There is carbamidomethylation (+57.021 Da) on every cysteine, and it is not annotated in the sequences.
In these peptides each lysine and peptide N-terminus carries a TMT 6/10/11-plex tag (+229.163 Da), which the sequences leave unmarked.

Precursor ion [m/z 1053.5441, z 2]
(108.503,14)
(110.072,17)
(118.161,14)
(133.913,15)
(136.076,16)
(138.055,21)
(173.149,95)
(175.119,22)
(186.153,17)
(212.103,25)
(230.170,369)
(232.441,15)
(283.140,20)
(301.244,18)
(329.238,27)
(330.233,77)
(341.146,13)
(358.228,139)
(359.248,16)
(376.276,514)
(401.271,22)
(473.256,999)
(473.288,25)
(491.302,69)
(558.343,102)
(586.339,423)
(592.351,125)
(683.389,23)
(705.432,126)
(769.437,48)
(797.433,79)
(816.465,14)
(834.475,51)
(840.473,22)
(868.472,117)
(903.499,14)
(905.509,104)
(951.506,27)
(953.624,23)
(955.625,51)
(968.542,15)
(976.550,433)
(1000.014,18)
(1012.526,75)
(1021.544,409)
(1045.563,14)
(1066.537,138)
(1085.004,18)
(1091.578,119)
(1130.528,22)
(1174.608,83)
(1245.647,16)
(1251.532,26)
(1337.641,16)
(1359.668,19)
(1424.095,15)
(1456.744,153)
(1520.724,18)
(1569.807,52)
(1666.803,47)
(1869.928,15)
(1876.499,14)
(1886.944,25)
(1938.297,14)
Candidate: QDLPNAM[+15.9949]N[+0.9840]AAEITDK [confident]
Modifications: oxidation on M7 and deamidation on N8 | Chemical formula: C83[13C]8H150N20[15N]2O32S | Monoisotopic mass: 2105.0716 Da | Mass error: +1.0 ppm | Explained intensity: 87%
What each peak is:
(108.503,14) n/a
(110.072,17) n/a
(118.161,14) n/a
(133.913,15) n/a
(136.076,16) n/a
(138.055,21) n/a
(173.149,95) n/a
(175.119,22) n/a
(186.153,17) n/a
(212.103,25) internal-PN
(230.170,369) whole tag
(232.441,15) n/a
(283.140,20) internal-PNA
(301.244,18) n/a
(329.238,27) n/a
(330.233,77) a1
(341.146,13) n/a
(358.228,139) b1
(359.248,16) y1-NH3
(376.276,514) y1
(401.271,22) n/a
(473.256,999) b2
(473.288,25) y2-H2O
(491.302,69) y2
(558.343,102) a3
(586.339,423) b3
(592.351,125) y3
(683.389,23) b4
(705.432,126) y4
(769.437,48) a5
(797.433,79) b5
(816.465,14) y5-H2O
(834.475,51) y5
(840.473,22) a6
(868.472,117) b6
(903.499,14) n/a
(905.509,104) y6
(951.506,27) b7-CH4SO
(953.624,23) n/a
(955.625,51) n/a
(968.542,15) n/a
(976.550,433) y7
(1000.014,18) n/a
(1012.526,75) n/a
(1021.544,409) parent-CH4SO²⁺
(1045.563,14) n/a
(1066.537,138) b8-CH4SO
(1085.004,18) n/a
(1091.578,119) y8
(1130.528,22) b8
(1174.608,83) y9-CH4SO
(1245.647,16) y10-CH4SO
(1251.532,26) n/a
(1337.641,16) n/a
(1359.668,19) n/a
(1424.095,15) n/a
(1456.744,153) y12-CH4SO
(1520.724,18) n/a
(1569.807,52) n/a
(1666.803,47) b14-CH4SO
(1869.928,15) n/a
(1876.499,14) n/a
(1886.944,25) n/a
(1938.297,14) n/a

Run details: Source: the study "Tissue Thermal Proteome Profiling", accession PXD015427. The biological material was derived from Rattus norvegicus. Thermal proteome profiling is applied to tissues from animals dosed with the histone deacetylase inhibitor panobinostat, and to whole blood, to map proteome-wide thermal stability and organ-specific target and off-target engagement. Samples heated across a temperature range are multiplexed with TMT10 labels, so each run holds several temperature points. Digest: trypsin. Spectra were recorded on Q Exactive using HCD fragmentation.